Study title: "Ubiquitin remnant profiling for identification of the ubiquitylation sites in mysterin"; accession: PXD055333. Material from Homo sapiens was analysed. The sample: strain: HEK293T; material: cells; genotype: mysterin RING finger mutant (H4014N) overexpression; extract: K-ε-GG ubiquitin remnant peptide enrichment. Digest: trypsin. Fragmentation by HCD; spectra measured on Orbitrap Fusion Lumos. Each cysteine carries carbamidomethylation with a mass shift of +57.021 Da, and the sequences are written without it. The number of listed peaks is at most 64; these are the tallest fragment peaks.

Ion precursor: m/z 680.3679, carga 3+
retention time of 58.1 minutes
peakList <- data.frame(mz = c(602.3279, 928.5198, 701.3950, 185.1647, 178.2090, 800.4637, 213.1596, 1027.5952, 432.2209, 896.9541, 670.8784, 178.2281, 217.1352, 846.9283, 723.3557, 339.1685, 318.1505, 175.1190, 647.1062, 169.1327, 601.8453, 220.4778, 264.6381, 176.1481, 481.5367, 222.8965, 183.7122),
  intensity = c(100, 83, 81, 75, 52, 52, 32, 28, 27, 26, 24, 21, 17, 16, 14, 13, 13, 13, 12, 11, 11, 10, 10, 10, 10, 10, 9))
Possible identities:
1) VLEDGK[GG]QQVQVVGLQER (prob. 0.99)
Bonds covered: 8 of 16
Protein match: Kinesin-like protein KIF2A (KIF2A, O00139)
Taxon: Homo sapiens
Observed mass: 2038.082 Da
Stretches of unproven order: V1-L2, E3-Q8, G13-L14, Q15-E16
Interpreted peaks: 602.3279 = y5, 928.5198 = y8, 701.3950 = y6, 185.1647 = a2, 800.4637 = y7, 213.1596 = b2, 1027.5952 = y9, 432.2209 = y3, 175.1190 = y1